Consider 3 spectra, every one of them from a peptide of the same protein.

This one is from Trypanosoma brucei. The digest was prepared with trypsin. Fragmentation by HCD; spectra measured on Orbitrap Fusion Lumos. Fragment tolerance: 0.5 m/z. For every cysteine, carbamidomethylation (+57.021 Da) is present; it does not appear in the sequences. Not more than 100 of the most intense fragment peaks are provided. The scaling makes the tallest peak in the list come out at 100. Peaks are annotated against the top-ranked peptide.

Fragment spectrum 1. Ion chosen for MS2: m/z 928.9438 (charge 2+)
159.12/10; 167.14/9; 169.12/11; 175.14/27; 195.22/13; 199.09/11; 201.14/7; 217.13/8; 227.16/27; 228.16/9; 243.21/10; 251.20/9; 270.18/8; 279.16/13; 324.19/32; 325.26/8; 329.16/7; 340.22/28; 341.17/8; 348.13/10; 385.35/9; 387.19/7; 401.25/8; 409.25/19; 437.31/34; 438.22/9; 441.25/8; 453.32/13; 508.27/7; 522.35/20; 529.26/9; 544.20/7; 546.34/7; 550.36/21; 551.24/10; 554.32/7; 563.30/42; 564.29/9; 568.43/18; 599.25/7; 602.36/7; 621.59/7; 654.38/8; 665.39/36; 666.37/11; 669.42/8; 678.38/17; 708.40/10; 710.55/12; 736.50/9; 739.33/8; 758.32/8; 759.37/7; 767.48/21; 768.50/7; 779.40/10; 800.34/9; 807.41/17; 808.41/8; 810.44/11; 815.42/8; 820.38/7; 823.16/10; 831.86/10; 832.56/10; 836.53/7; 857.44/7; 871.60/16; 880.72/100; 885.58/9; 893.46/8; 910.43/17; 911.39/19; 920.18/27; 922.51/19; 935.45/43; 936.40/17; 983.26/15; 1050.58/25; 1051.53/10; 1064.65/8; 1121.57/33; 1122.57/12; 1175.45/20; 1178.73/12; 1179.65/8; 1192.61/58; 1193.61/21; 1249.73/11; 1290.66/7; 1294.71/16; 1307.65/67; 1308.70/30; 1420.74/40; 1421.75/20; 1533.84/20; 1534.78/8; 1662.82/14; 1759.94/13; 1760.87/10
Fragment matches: y1 = 175.14, y4 = 563.30, y5 = 678.38, y6 = 807.41, y7 = 935.45, y9 = 1121.57, y10 = 1192.61, y11 = 1307.65, y11^2 = 654.38, y12 = 1420.74, y13 = 1533.84, y13^2 = 767.48, y14 = 1662.82, y14^2 = 831.86, y15 = 1759.94, y15^2 = 880.72, b2 = 195.22, b3 = 324.19, b4 = 437.31, b5 = 550.36, b6 = 665.39, b7 = 736.50, b9 = 922.51, b11 = 1179.65, b12 = 1294.71, y4-NH3 = 546.34, y11-NH3 = 1290.66, y13-H2O^2 = 758.32, a2 = 167.14, a4 = 409.25, a5 = 522.35, a7 = 708.40, b10 or y8 = 1050.58, precursor-H2O^2 = 920.18, b4 M+1 = 438.22, y4 M+1 = 564.29, b6 M+1 = 666.37, y6 M+1 = 808.41, y7 M+1 = 936.40, y9 M+1 = 1122.57, y10 M+1 = 1193.61, y11 M+1 = 1308.70, y12 M+1 = 1421.75, y13 M+1 = 1534.78, y15 M+1 = 1760.87
Putative peptide: PPELLDAADKEDQMER (confidence 0.99)

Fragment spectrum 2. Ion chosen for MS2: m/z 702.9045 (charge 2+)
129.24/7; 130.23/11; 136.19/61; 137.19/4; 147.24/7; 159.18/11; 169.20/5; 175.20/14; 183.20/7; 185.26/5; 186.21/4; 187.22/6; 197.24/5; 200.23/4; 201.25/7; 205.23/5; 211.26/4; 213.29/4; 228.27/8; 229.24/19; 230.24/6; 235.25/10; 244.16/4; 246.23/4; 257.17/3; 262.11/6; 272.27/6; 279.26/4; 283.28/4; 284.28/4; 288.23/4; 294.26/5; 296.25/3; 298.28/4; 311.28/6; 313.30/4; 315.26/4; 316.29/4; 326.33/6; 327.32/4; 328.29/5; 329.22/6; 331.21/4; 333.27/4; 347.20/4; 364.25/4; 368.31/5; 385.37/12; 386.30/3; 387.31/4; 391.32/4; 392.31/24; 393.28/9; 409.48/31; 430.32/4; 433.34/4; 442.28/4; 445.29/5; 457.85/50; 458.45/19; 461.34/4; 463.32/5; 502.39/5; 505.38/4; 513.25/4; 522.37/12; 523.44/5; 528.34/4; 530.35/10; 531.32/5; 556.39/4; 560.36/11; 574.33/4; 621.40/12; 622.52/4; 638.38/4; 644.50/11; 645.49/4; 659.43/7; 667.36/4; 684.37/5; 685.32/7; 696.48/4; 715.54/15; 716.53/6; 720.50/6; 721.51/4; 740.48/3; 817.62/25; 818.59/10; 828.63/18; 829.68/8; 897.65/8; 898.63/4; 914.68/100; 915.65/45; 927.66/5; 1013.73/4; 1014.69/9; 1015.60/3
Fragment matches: y1 = 175.20, y2 = 288.23, y3 = 385.37, y4 = 522.37, y5 = 621.40, y6 = 720.50, y7 = 817.62, y7^2 = 409.48, y8 = 914.68, y8^2 = 457.85, y9 = 1013.73, b2 = 229.24, b3 = 392.31, y3-NH3 = 368.31, y4-NH3 = 505.38, y8-NH3 = 897.65, b2-H2O = 211.26, b6-H2O = 667.36, a2 = 201.25, a3 = 364.25, a4 = 463.32, a5 = 560.36, immonium Y = 136.19, y3 M+1 = 386.30, b3 M+1 = 393.28, y4 M+1 = 523.44, y5 M+1 = 622.52, y6 M+1 = 721.51, y7 M+1 = 818.59, y8-NH3 M+1 = 898.63, y8 M+1 = 915.65
Putative peptide: LDYVPPVVHPLR (confidence 0.99)

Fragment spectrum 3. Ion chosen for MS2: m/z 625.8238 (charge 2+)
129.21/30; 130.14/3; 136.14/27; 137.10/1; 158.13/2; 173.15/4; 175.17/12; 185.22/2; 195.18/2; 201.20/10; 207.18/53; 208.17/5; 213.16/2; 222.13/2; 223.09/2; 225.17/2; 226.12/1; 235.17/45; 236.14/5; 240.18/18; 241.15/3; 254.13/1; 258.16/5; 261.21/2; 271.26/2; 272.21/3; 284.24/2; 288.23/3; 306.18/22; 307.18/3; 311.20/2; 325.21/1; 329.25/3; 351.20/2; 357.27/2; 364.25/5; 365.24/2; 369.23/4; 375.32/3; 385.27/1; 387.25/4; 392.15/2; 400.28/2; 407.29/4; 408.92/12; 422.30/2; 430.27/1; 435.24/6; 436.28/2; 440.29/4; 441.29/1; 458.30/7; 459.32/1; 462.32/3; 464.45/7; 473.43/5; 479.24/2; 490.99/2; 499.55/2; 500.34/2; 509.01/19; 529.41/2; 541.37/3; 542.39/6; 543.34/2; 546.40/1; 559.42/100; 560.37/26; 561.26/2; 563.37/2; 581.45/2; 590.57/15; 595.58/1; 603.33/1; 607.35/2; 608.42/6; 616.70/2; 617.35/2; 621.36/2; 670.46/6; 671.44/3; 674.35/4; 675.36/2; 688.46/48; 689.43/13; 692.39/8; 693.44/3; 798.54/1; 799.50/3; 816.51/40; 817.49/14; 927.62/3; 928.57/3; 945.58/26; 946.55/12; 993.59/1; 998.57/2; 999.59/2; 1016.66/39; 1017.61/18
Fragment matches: y1 = 175.17, y3 = 375.32, y4 = 462.32, y5 = 559.42, y6 = 688.46, y7 = 816.51, y7^2 = 408.92, y8 = 945.58, y9 = 1016.66, y9^2 = 509.01, y10^2 = 590.57, b2 = 235.17, b3 = 306.18, b4 = 435.24, b5 = 563.37, b6 = 692.39, y5-H2O = 541.37, y5-NH3 = 542.39, y6-H2O = 670.46, y7-NH3 = 799.50, y8-H2O = 927.62, b6-H2O = 674.35, a2 = 207.18, a4 = 407.29, immonium Y = 136.14, b4 M+1 = 436.28, y5-NH3 M+1 = 543.34, y5 M+1 = 560.37, y6 M+1 = 689.43, b6 M+1 = 693.44, y7 M+1 = 817.49, y8 M+1 = 946.55, y9 M+1 = 1017.61
Putative peptide: AYAEKEPSSLR (confidence 0.99)

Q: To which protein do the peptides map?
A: Acetyl-CoA carboxylase, putative (Tb08.10K10.720, Q57YR7).